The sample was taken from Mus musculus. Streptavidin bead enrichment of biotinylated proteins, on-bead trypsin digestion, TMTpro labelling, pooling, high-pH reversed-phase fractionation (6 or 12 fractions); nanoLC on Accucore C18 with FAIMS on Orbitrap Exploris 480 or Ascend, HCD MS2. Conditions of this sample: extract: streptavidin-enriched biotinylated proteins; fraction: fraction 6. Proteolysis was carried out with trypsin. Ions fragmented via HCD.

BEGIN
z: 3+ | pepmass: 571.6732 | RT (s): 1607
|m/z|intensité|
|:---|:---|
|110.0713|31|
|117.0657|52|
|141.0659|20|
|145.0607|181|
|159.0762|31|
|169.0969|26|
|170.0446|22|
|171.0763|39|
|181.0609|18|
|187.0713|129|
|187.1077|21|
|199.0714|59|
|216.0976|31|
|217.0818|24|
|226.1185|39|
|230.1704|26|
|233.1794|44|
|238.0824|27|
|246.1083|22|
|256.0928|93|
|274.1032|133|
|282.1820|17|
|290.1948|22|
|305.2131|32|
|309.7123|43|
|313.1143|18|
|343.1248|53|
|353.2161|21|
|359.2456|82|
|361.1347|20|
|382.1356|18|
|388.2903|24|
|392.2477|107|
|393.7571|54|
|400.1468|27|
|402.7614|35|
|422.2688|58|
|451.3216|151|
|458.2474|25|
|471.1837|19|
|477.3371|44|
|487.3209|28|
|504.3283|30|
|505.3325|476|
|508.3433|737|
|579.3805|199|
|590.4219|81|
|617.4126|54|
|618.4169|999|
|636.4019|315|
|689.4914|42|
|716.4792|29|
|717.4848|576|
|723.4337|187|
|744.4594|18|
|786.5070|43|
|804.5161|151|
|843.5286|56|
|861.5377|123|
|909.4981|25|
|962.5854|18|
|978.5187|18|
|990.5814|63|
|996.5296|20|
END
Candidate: [TMTpro]-SIIVSGESGAGK[TMTpro]
Assignment confidence: confident, 99%
Alternative assignments: n/a
Mods: a TMTpro tag on the N-terminus and a TMTpro tag on K12 | Calculated monoisotopic mass: 1711.9965 Da | Precursor mass error: +0.7 ppm | Matched intensity: 86% | Bonds covered: 11 of 11 | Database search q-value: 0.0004 | Observed mass: 1711.998 Da | Order taken from the database: none
Assignments: 117.0657 int(SG-CO), 145.0607 int(SG), 159.0762 int(GE-CO), 169.0969 int(VS-H2O), 187.0713 int(GE), 187.1077 int(VS), 199.0714 int(ES-H2O), 216.0976 int(SGA), 217.0818 int(ES), 256.0928 int(SGE-H2O), 274.1032 int(SGE), 290.1948 y(3) 2+, 305.2131 intact tag, 353.2161 y(5)-H2O 2+, 361.1347 int(SGES), 392.2477 b(1), 451.3216 y(1), 477.3371 a(2), 487.3209 b(2)-H2O, 505.3325 b(2), 508.3433 y(2), 579.3805 y(3), 590.4219 a(3), 618.4169 b(3), 636.4019 y(4), 689.4914 a(4), 717.4848 b(4), 723.4337 y(5), 786.5070 b(5)-H2O, 804.5161 b(5), 843.5286 b(6)-H2O, 861.5377 b(6), 909.4981 y(7), 962.5854 a(7), 978.5187 y(8)-H2O, 990.5814 b(7), 996.5296 y(8)